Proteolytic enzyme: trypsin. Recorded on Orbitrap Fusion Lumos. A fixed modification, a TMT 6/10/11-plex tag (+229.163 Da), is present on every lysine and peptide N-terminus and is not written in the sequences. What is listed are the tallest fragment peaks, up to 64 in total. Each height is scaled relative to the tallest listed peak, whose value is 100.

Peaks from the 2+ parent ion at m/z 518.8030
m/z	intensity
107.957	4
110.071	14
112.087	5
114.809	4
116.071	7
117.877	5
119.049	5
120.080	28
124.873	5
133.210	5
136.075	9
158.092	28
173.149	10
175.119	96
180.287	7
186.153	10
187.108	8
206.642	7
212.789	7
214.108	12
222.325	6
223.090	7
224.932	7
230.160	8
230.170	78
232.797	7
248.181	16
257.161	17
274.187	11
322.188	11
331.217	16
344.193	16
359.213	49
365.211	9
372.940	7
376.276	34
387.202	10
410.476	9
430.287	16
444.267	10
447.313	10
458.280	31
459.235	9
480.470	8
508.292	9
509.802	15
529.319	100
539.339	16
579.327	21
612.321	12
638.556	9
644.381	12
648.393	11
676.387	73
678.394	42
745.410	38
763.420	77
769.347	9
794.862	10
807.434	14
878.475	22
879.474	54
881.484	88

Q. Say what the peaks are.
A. imm R-NH3 = 112.087; imm F = 120.080; y1-NH3 = 158.092; y1 = 175.119; internal SV = 187.108; cleaved tag = 230.170; y2-NH3 = 257.161; y2 = 274.187; a1 = 331.217; y3-NH3 = 344.193; b1 = 359.213; a2 = 430.287; b2 = 458.280; y4 = 508.292; parent-H2O²⁺ = 509.802; b3 = 529.319; y5 = 579.327; a4 = 648.393; b4 = 676.387; y6 = 678.394; b5-H2O = 745.410; b5 = 763.420

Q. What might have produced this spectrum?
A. {"EVAFSVR": 0.99}

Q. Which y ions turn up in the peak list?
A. y1, y2, y4, y5 and y6.

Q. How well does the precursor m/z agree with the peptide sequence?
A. The computed m/z is 518.8031; the error is therefore -0.1 ppm.